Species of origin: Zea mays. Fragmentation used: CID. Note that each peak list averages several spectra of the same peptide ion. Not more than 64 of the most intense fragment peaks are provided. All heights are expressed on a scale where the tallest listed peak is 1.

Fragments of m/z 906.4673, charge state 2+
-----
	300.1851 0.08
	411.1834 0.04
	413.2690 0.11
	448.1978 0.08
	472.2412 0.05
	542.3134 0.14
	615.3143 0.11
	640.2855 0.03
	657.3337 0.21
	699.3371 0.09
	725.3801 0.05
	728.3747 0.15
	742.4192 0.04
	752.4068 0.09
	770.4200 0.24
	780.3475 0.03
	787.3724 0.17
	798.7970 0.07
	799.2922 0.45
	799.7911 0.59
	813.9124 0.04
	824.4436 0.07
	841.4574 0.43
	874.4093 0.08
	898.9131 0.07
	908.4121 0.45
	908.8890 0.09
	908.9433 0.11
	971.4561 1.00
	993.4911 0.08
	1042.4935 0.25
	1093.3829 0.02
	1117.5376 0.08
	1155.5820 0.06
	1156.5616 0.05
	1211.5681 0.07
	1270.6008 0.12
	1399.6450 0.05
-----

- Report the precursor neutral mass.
  1810.920 Da [(m/z − 1.00728) × 2].

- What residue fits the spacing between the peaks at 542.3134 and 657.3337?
  Gap of 115.0203 observed, consistent with residue mass 115.0269 for aspartate (D).

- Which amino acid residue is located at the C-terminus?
  K (lysine).

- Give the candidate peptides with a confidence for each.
  SVIIEDLAPSPEIN[Deamidated]GEK
Assignment confidence: 99%

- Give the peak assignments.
  448.1978 = y4; 787.3724 = y7 +PEI; 874.4093 = y8 +S; 971.4561 = y9 +P; 1042.4935 = y10 +A; 1155.5820 = y11 +L; 1270.6008 = y12 +D; 1399.6450 = y13 +E; 300.1851 = b3 +SVI; 413.2690 = b4 +I; 542.3134 = b5 +E; 657.3337 = b6 +D; 770.4200 = b7 +L; 841.4574 = b8 +A; 752.4068 = b7-H2O; 742.4192 = a7; 411.1834 = internal PSPE

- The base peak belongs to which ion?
  The signal at m/z 971.4561 is annotated y9: the last 9 residues (PSPEINGEK), charge 1+.